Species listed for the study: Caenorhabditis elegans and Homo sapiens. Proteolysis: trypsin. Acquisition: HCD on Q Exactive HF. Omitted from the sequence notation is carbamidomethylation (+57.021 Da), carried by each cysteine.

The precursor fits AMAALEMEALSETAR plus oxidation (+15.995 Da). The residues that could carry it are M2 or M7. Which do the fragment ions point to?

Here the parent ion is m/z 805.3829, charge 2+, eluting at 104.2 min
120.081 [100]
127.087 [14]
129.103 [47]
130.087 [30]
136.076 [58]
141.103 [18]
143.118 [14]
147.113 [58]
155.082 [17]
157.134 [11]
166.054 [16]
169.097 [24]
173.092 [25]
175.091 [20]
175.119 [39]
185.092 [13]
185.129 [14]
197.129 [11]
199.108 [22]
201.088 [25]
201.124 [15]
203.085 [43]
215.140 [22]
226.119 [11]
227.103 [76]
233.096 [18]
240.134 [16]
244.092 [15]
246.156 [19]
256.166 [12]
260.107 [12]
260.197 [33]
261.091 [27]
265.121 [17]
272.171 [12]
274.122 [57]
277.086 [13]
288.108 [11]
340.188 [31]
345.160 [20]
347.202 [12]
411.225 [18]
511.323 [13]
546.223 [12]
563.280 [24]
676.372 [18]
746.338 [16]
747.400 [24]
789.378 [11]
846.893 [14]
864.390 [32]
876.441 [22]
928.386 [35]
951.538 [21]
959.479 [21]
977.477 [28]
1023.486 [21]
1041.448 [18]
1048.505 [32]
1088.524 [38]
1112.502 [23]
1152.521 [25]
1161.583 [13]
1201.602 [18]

On the basis of b2 at 203.085, b3 at 274.122 and y10 at 1152.521, the site that fits is M7, not M2. With the modification at M7, the peptide reads AMAALEM(+15.99)EALSETAR.

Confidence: 99%
Fragment matches:
  274.122 b3
  203.085 b2
  175.119 y1
  1088.524 y10-CH4SO
  1152.521 y10
  747.400 y7
  563.280 y5
  876.441 y8
  959.479 y9-CH4SO
  1023.486 y9
  175.091 a2
  345.160 b4
  246.156 y2
  1201.602 y11-CH4SO
  256.166 internal AAL
  347.202 y3